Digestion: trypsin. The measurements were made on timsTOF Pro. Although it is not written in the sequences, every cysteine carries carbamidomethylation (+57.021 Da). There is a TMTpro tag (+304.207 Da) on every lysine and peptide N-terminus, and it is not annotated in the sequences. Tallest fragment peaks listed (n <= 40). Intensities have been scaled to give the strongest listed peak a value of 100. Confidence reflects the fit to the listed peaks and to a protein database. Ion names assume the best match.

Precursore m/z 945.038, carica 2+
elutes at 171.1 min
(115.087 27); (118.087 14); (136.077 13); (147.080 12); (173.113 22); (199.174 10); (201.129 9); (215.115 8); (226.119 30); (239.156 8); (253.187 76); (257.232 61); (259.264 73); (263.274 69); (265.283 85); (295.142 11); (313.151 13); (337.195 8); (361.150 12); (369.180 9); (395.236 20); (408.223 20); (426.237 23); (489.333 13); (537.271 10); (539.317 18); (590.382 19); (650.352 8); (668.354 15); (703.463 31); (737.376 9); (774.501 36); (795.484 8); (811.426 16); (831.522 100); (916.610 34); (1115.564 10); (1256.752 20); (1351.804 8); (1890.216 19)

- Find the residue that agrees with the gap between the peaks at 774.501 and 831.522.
  A residue mass of 57.021, that of glycine (G), matches the observed gap of 57.021.

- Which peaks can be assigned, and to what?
  118.087 is y1, 1115.564 is y10, 489.333 is b2, 590.382 is b3, 703.463 is b4, 774.501 is b5, 831.522 is b6, 1256.752 is b10, 1351.804 is b11-18, 313.151 is int(PQS), 539.317 is int(PQSII), 668.354 is int(PQSIIE)

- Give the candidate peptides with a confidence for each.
  - AITIAGIPQSIIECV, probability 0.98

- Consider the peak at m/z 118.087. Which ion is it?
  m/z 118.087 is due to y1, that is, the last residue (V), charge 1+.